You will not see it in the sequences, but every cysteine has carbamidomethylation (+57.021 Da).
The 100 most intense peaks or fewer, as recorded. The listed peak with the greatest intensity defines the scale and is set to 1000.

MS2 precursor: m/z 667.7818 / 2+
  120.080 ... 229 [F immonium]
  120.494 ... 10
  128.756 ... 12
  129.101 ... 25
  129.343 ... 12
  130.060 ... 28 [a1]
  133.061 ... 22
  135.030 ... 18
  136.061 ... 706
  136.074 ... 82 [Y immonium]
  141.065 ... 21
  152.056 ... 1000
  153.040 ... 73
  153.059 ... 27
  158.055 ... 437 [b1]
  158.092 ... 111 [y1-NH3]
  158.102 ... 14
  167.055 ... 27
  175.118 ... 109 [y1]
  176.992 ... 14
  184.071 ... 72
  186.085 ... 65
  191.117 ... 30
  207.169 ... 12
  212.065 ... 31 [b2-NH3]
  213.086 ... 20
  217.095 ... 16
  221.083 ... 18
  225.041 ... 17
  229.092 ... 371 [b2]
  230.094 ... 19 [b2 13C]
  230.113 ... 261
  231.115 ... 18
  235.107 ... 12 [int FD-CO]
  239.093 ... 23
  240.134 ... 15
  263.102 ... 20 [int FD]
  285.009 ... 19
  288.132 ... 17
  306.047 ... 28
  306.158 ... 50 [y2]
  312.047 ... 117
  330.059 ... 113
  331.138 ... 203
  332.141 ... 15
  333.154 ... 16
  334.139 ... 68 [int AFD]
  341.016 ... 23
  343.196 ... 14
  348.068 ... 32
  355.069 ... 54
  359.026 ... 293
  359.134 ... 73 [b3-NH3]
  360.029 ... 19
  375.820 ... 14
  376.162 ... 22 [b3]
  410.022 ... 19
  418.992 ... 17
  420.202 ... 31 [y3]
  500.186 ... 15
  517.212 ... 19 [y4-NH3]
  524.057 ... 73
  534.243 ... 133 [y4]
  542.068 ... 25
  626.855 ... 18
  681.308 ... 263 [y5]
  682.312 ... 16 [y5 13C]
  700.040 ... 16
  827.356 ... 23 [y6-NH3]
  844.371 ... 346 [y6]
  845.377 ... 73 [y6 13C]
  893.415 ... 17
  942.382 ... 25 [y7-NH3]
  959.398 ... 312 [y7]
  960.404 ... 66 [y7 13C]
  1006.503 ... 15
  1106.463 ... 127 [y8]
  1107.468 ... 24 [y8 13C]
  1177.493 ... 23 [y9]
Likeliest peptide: [Carbamyl]-NAFDYFNNMR
P(correct): 85%
Competing matches: something else (confidence 15%)
PTMs: carbamylation on the N-terminus
Formula: C58H79N17O18S
Mass error: -1.4 ppm
Matched intensity: 46%
Protein: WD repeat-containing protein 44 (Wdr44, Q6NVE8)
Position in protein: 544-553
Precursor neutral mass: 1333.549 Da
Residues the ladder does not order: none

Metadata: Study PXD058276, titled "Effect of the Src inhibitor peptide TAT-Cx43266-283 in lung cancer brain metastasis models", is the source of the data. Taxon: Mus musculus. Experimental condition: extract: phosphopeptides (titanium dioxide enrichment). The digestion used trypsin. Measured on Q Exactive.